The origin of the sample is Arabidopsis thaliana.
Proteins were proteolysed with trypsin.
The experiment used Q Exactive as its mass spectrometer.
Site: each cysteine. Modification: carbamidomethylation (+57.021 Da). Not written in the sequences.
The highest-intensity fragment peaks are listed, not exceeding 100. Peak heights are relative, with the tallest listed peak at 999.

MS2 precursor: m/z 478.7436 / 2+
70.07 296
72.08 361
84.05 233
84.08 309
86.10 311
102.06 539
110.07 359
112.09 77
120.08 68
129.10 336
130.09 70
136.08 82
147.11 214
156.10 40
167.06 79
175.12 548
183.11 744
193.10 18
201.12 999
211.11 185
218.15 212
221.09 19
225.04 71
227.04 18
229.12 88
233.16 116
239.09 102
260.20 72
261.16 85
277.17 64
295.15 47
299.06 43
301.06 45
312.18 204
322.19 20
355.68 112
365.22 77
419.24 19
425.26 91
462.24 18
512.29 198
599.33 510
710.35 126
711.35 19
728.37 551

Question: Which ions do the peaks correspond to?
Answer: 175.12 y1 +R, 312.18 y2 +H, 425.26 y3 +L, 512.29 y4 +S, 599.33 y5 +S, 728.37 y6 +E, 229.12 b2 +EV, 295.15 y2-NH3, 710.35 y6-H2O, 711.35 y6-NH3, 355.68 y6-H2O++, 211.11 b2-H2O, 102.06 a1, 201.12 a2, 72.08 imm V, 84.05 imm E-H2O, 86.10 imm L/I, 110.07 imm H, 112.09 imm R-NH3

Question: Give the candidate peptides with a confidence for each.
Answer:
1) EVESSLHR: 0.99

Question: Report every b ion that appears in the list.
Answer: b2.

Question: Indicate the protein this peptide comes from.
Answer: Sugar transporter ERD6-like 11 (At3g05165, Q94AF9), residues 217 to 224; it is shared, with other genes numbering 6.